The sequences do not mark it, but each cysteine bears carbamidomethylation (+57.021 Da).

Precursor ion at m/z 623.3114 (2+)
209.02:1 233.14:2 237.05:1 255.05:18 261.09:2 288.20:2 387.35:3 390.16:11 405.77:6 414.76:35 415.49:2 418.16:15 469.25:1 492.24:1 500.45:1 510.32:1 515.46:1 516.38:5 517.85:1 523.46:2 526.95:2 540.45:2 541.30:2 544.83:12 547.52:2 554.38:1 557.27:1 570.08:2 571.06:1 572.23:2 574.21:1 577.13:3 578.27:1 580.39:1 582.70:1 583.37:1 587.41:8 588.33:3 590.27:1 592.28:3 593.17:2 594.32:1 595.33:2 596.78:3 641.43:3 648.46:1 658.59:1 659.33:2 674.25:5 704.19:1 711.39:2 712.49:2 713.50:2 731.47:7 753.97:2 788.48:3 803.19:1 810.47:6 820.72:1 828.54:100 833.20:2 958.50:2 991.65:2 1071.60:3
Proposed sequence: [+27.9949]-EPYPGSAEVIR
How sure: 90%
Mods: formylation on the N-terminus
Molecular formula: C55H84N14O19
Calculated mass: 1244.6037 Da
Precursor error: +3.6 ppm
Matched intensity: 74%
Measured neutral mass: 1244.608 Da
Stretches of unproven order: V9-R11
Assigned peaks: 387.35 is y3 +VIR; 516.38 is y4 +E; 587.41 is y5 +A; 731.47 is y7 +GS; 828.54 is y8 +P; 414.76 is y8++; 544.83 is y10++ +PY; 255.05 is b2 +[+27.9949]-EP; 418.16 is b3 +Y; 572.23 is b5 +PG; 810.47 is y8-H2O; 405.77 is y8-H2O++; 641.43 is b6-H2O; 390.16 is a3; 588.33 is y5 M+1

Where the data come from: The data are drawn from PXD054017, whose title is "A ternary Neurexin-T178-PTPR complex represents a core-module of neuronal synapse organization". Species in the dataset: Mus musculus and Rattus norvegicus. Experimental condition: material: brain membrane fraction; treatment: affinity purification with anti-NRX1-3; method: Orbitrap Elite, CID top10. The sample was digested using trypsin. Precursor fragmentation: CID. Fragment tolerance: 0.5 m/z.